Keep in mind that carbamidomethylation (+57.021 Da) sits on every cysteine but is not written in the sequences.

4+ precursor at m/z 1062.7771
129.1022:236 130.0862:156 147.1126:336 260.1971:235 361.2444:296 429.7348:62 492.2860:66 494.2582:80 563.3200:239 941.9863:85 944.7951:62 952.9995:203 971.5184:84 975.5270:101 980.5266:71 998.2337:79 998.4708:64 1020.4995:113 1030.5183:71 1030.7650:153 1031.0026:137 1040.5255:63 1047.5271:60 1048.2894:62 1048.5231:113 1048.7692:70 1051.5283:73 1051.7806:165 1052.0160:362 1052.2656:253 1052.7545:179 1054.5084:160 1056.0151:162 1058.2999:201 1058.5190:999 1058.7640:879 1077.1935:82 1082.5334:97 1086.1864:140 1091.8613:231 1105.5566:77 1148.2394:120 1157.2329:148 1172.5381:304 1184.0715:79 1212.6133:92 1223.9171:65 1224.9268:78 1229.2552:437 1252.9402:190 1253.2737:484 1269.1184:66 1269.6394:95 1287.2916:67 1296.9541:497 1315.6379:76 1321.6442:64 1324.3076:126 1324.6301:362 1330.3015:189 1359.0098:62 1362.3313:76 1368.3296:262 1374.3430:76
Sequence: ELTMRAREQLNQGGQGLCEGDMVTRINNTPVTDAMTLK (prob. 90%)
PTMs: only the fixed ones
Molecular formula: C173H295N55O61S4
Precursor mass error: +5.6 ppm
Protein: Tight junction protein ZO-1-like isoform X1 (LOC113499368, A0A7E5W4N3)
Location: 299-336
Species: Trichoplusia ni
Observed mass: 4247.079 Da
Peak labels: 1058.5190 -> precursor-NH3++++ | 1058.7640 -> precursor-NH3++++ 13C | 1253.2737 -> b34+++ 13C | 1229.2552 -> b33+++ | 147.1126 -> y1+ | 1172.5381 -> b21++ | 361.2444 -> y3+ | 563.3200 -> y5+ | 129.1022 -> y1-H2O+ | 260.1971 -> y2+ | 1091.8613 -> b29+++ | 952.9995 -> y17++ | 1252.9402 -> b34+++ | 1330.3015 -> b36+++ | 130.0862 -> y1-NH3+ | 1157.2329 -> b31+++ | 975.5270 -> y9+ | 941.9863 -> b17++ | 494.2582 -> b8++ | 1030.5183 -> y19-NH3++ | 492.2860 -> y4+ | 429.7348 -> b7++

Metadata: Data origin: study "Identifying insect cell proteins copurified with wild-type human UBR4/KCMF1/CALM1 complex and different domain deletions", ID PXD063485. The biological source of the sample is Trichoplusia ni. Sample details: strain: High Five cells; material: purified recombinant human UBR4/KCMF1/CALM1 complex with copurified insect proteins; extract: HisTrap affinity and size-exclusion purification. Protein cleavage by trypsin. Instrument: Orbitrap Exploris 480, HCD.